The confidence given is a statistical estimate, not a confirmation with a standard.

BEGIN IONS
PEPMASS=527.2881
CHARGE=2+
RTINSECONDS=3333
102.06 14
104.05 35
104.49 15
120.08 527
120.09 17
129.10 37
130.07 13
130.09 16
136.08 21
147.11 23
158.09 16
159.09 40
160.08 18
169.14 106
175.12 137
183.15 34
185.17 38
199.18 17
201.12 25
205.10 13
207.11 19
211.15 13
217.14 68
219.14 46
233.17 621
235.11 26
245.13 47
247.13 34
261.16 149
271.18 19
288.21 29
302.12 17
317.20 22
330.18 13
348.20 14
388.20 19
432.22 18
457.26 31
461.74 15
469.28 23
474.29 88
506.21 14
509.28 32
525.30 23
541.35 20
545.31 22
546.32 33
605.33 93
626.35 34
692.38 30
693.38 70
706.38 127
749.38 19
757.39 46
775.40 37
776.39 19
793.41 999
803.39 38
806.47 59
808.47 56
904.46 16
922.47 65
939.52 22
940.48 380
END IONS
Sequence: IFSTMWLR - 0.99
PTMs: none; Bonds covered: 7 of 7; Order taken from the database: none
Ions assigned: imm M at 104.05; imm F at 120.08; y1-NH3 at 158.09; imm W at 159.09; y1 at 175.12; internal-FS-CO at 207.11; a2 at 233.17; internal-FS at 235.11; b2 at 261.16; y2-NH3 at 271.18; y2 at 288.21; b3-H2O at 330.18; b3 at 348.20; y6-H2O 2+ at 388.20; y3-NH3 at 457.26; y7-H2O 2+ at 461.74; y3 at 474.29; internal-STMW at 506.21; y4 at 605.33; y5 at 706.38; y6-H2O at 775.40; y6 at 793.41; y7-H2O at 922.47; y7 at 940.48

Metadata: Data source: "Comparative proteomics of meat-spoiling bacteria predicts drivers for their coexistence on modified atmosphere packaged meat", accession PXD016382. Sample conditions: material: bacterial cells; medium: meat simulation medium; time: exponential growth phase. Peptides were produced with trypsin as the protease. Instrument: Q Exactive HF-X; fragmentation: HCD.